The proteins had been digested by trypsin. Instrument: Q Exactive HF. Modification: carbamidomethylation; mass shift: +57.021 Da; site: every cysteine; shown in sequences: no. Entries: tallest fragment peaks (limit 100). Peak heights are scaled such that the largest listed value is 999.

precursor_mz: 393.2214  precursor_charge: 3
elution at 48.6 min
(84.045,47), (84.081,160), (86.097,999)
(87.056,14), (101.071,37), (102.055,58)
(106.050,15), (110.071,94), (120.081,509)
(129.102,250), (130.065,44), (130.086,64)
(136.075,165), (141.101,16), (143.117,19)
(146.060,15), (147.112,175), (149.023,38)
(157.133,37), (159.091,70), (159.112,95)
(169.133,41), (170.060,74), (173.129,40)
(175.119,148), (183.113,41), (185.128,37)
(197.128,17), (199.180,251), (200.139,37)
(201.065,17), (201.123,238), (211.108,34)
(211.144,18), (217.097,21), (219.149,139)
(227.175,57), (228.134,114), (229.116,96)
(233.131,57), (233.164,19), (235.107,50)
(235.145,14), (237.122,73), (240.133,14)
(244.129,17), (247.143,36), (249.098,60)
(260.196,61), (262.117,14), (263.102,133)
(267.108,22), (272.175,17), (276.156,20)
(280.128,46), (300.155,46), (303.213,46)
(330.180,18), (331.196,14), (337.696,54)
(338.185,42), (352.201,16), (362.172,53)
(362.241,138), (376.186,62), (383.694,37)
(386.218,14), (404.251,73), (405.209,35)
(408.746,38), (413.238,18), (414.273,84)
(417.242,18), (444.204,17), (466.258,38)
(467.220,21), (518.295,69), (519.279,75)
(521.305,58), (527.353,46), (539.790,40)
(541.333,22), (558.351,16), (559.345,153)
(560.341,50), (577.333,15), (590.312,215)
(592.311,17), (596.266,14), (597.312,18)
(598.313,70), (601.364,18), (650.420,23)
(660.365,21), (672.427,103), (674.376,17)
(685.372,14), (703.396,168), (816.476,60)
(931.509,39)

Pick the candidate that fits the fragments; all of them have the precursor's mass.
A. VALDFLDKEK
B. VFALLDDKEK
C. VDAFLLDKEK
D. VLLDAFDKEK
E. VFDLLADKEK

Pick E, VFDLLADKEK. Matched b and y ions: 5 for A, 8 for B, 5 for C, 5 for D and 14 for E.

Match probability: 99%
Ion assignments: 84.045 immonium E-H2O; 84.081 immonium K-NH3; 86.097 immonium L/I; 102.055 immonium E; 120.081 immonium F; 129.102 y1-H2O; 130.086 y1-NH3; 147.112 y1; 219.149 a2; 247.143 b2; 276.156 y2; 300.155 internal-LAD; 352.201 y6²⁺; 362.172 b3; 376.186 internal-FDL; 404.251 y3; 408.746 y7²⁺; 413.238 internal-DLLA; 444.204 internal-ADKE; 466.258 y8²⁺; 519.279 y4; 539.790 y9²⁺; 590.312 y5; 703.396 y6; 816.476 y7; 931.509 y8